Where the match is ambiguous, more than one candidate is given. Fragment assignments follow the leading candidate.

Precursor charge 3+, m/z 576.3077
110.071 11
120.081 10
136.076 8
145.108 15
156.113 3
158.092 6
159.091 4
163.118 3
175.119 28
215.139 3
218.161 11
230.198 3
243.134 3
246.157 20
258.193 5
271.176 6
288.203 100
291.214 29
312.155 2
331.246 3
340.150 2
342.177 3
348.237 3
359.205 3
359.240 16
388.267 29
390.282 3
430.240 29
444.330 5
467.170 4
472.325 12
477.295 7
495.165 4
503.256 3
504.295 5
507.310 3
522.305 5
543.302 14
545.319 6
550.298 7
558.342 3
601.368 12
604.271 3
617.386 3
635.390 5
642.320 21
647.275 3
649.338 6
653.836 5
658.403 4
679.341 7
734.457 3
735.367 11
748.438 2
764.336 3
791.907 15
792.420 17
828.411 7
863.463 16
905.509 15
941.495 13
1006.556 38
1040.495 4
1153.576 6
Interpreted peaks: 175.12: y1 +R, 359.21: y3 +PS, 430.24: y4 +A, 642.32: y6 +PD, 653.84: y12++, 735.37: y13++ +Y, 258.19: b1 +[iTRAQ4plex]-L, 522.31: b3 +YT, 635.39: b4 +L, 734.46: b5 +V, 158.09: y1-NH3, 342.18: y3-NH3, 504.30: b3-H2O, 230.20: a1, 136.08: Y immonium, 145.11: cleaved tag
Ranked matches:
#1 [iTRAQ4plex]-LYTLVLTDPDAPSR, carrying a sodium ion in place of a proton (+21.982 Da) at an undetermined site, highly likely, 90%
Source protein: Phosphatidylethanolamine-binding protein 1 (Pebp1, P70296) | Protein's organism: Mus musculus

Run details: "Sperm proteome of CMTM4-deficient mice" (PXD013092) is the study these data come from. The sample derives from Mus musculus. Protein digestion was performed with trypsin. Measurements were performed with Q Exactive as the instrument.